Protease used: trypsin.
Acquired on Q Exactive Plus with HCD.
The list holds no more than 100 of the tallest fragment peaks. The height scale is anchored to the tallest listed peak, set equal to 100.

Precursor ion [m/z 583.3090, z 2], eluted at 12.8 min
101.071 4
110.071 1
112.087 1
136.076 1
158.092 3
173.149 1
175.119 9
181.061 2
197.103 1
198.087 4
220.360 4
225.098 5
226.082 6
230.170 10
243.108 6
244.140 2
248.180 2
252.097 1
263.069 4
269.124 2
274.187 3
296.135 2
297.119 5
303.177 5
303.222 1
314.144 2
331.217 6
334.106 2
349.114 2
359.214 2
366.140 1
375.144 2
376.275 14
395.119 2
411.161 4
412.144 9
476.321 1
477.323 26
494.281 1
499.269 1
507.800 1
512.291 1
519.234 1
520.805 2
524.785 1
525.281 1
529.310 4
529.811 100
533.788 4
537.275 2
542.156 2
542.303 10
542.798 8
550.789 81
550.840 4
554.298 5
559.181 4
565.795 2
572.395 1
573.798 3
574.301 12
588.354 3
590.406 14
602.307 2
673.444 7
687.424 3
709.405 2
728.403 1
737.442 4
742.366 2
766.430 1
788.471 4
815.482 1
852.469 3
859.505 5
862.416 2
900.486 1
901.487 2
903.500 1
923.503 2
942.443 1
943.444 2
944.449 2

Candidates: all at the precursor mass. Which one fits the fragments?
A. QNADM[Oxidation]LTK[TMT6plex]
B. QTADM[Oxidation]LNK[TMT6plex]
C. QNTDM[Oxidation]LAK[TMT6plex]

Choose A, QNADM[Oxidation]LTK[TMT6plex].

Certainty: very high
Interpreted peaks: 477.323 is y2, 590.406 is y3, 376.275 is y1, 574.301 is p-H2O²⁺, 230.170 is whole tag, 412.144 is b4-NH3, 673.444 is y4-CH4SO, 243.108 is b2, 226.082 is b2-NH3, 297.119 is b3-NH3, 225.098 is b2-H2O, 859.505 is y6-CH4SO, 788.471 is y5-CH4SO, 559.181 is b5-NH3, 101.071 is a1, 411.161 is b4-H2O, 737.442 is y4, 852.469 is y5, 314.144 is b3, 334.106 is ADM[Oxidation] internal, 923.503 is y6, 296.135 is b3-H2O, 572.395 is y3-H2O